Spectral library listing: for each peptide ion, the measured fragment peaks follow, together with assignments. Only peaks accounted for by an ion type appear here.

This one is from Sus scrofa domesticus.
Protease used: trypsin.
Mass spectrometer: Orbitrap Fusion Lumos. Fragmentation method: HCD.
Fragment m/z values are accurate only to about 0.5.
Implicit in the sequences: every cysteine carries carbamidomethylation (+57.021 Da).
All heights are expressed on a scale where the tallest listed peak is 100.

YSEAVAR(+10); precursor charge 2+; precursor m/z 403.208
[185.14]=15 y1
[223.13]=43 a2
[233.05]=11 b2-H2O
[251.07]=13 b2
[256.16]=13 y2
[355.21]=21 y3
[362.12]=4 b3-H2O
[380.01]=5 b3
[426.26]=51 y4
[427.20]=9 y4 iso1
[537.19]=11 y5-H2O
[555.24]=77 y5
[556.28]=20 y5 iso1
[624.26]=9 y6-H2O
[642.30]=100 y6
[643.27]=31 y6 iso1
Certainty: 0.99

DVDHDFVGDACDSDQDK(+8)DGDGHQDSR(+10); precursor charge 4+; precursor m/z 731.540
[441.37]=23 y8^2
[515.19]=26 y4
[526.77]=35 y14^3
[582.24]=24 b5
[618.48]=49 y16^3
[642.03]=31 y17^3
[699.53]=33 y19^3
[729.25]=48 b6
[745.98]=27 y13^2
[789.23]=47 y14^2
[828.24]=43 b7
[829.25]=25 b7 iso1
[846.66]=64 y15^2 or b23^3
[926.92]=81 y16^2
[953.37]=100 y17-H2O^2
[1000.30]=49 b9
[1001.28]=35 b9 iso1
[1048.53]=48 y19^2
[1071.38]=32 b10
[1072.38]=24 b10 iso1
[1108.08]=31 b20^2
Certainty: 0.99

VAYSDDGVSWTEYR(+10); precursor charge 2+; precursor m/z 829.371
[143.13]=18 a2
[171.09]=29 b2
[578.19]=23 y4
[764.27]=23 y5
[851.29]=100 y6
[852.28]=59 y6 iso1
[950.46]=27 y7
[1007.36]=27 y8
[1122.40]=32 y9
[1123.37]=24 y9 iso1
[1237.44]=27 y10
[1324.43]=49 y11
[1487.46]=20 y12
[1488.42]=19 y12 iso1
Certainty: 0.99

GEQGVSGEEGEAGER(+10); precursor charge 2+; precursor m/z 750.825
[159.11]=5 a2
[187.11]=18 b2
[315.07]=7 b3
[371.13]=4 y3
[372.16]=16 b4
[442.23]=10 y4
[443.14]=17 a5
[471.20]=16 b5
[558.12]=4 b6
[628.22]=10 y6
[657.67]=10 y13^2
[727.35]=6 b8-NH3
[741.75]=10 prec-H2O^2
[757.28]=12 y7
[758.24]=4 y7 iso1
[886.28]=6 y8
[943.30]=38 y9
[944.33]=17 y9 iso1
[1012.30]=6 y10-H2O
[1030.33]=100 y10
[1031.36]=51 y10 iso1
[1130.43]=9 b12
[1186.41]=26 y12
Certainty: 0.99